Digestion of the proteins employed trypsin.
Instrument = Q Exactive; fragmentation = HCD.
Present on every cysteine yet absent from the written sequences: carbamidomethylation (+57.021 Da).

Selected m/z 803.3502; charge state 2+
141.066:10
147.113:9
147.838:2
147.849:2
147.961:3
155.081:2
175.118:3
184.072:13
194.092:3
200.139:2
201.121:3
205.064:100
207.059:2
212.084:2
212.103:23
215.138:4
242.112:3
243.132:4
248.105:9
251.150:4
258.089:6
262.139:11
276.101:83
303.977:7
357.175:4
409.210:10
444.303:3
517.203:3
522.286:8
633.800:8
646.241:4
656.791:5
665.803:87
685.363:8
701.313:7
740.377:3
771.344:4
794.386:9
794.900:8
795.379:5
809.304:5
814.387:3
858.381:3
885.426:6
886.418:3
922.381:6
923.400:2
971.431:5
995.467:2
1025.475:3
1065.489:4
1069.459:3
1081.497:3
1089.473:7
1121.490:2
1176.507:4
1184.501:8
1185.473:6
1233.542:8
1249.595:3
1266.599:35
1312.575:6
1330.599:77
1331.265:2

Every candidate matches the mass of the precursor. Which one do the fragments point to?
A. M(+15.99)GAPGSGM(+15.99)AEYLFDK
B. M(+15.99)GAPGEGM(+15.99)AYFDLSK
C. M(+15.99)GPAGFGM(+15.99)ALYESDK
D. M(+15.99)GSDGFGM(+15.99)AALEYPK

A, peptide M(+15.99)GAPGSGM(+15.99)AEYLFDK. A count of matched b and y ions gives 16 for A, 8 for B, 6 for C and 4 for D.

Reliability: confident
Ions assigned: 141.07 = b2-CH4SO; 147.11 = y1; 155.08 = int PG; 205.06 = b2; 212.10 = b3-CH4SO; 242.11 = int PGS; 248.11 = a3; 258.09 = b3-H2O; 262.14 = y2; 276.10 = b3; 409.21 = y3; 517.20 = b6; 522.29 = y4; 633.80 = y12-CH4SO^2+; 656.79 = y12-H2O^2+; 665.80 = y12^2+; 685.36 = y5; 701.31 = y13^2+; 771.34 = precursor-CH4SO^2+; 814.39 = y6; 885.43 = y7; 1089.47 = y9; 1176.51 = y10; 1233.54 = y11; 1266.60 = y12-CH4SO; 1312.58 = y12-H2O; 1330.60 = y12